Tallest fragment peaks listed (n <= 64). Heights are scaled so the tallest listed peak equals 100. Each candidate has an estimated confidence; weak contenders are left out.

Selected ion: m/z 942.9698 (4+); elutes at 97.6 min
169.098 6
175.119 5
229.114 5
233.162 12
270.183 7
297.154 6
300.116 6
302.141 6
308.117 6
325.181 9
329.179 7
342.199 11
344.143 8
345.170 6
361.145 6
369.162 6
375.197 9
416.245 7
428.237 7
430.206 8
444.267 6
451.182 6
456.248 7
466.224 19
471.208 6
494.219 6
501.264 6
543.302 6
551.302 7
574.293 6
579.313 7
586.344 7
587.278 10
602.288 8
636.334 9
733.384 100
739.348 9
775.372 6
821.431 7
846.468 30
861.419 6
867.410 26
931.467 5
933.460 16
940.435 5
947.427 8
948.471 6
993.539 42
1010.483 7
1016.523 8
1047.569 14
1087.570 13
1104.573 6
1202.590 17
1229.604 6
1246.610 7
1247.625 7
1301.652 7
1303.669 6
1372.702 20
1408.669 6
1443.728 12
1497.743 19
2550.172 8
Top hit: TSWNIHQPGEGDVREEALSTGGLDLIFLPGLGFDK
Match confidence: 0.90
Precursor error: -7.8 ppm
Bond coverage: 11 of 34
Protein match: 5-formyltetrahydrofolate cyclo-ligase (Mthfs, A0ABK0LXC0)
Location: 107-141
Taxon: Rattus norvegicus
Measured neutral mass: 3767.850 Da
Peak labels: int(TGGL) = 329.18 | int(LDL) = 342.20 | y4+ = 466.22 | a5+ = 574.29 | y5+ = 579.31 | int(PGLGFD) = 587.28 | b5+ = 602.29 | y6+ = 636.33 | y7+ = 733.38 | b6+ = 739.35 | y8+ = 846.47 | b7+ = 867.41 | b8-NH3+ = 947.43 | y9+ = 993.54 | b18++ = 1010.48 | y21-H2O++ = 1087.57 | y25-NH3++ = 1301.65 | b24+ = 2550.17

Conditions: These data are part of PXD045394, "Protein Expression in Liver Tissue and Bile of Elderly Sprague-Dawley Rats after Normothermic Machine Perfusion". Biological source: Rattus norvegicus. Sample details: strain: Sprague-Dawley; material: liver tissue. Digestion was done with trypsin. For these measurements the instrument was impact II.